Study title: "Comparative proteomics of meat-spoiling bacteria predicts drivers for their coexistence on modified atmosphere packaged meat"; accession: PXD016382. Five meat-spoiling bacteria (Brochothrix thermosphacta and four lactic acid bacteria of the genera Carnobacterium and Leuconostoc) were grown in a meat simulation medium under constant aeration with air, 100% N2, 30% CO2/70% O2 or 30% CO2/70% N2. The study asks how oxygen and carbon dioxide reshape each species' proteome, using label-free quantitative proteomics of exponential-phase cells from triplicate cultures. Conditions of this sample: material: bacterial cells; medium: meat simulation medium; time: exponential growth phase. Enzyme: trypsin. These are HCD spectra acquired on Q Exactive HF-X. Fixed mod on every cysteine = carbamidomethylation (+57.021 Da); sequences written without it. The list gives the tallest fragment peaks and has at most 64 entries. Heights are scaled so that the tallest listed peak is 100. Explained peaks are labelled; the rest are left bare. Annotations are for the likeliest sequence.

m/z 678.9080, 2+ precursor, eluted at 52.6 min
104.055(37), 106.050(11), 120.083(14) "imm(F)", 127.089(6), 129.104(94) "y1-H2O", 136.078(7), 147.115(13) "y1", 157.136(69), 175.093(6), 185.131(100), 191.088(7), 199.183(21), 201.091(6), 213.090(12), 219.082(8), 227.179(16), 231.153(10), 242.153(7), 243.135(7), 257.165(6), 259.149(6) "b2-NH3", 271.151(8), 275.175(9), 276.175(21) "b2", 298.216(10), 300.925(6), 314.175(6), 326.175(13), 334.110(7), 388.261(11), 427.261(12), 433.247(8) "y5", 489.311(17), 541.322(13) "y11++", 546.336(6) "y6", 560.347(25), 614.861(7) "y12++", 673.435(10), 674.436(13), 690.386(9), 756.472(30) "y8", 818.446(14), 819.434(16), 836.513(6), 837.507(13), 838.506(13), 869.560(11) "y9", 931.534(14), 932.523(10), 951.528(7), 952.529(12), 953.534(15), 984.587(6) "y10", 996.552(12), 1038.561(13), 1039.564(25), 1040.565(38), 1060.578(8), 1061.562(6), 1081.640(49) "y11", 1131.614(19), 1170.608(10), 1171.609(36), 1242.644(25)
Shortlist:
  KFPDLPIIATGGK	0.99
PTMs: none
Calculated mass: 1355.7813 Da
Mass error: +14.8 ppm
Bond coverage: 8 of 12
Protein match: Hydrolase (BTBSAS_300013, A0A1D2KFI1)
Protein's organism: Brochothrix thermosphacta
Another precursor seems to contribute: IAMSDYIATLQK (2+), giving b2 at 185.131, y2 at 275.175, y3 at 388.261, y4 at 489.311, y5 at 560.347, y6 at 673.435, y8 at 951.528, y9 at 1038.561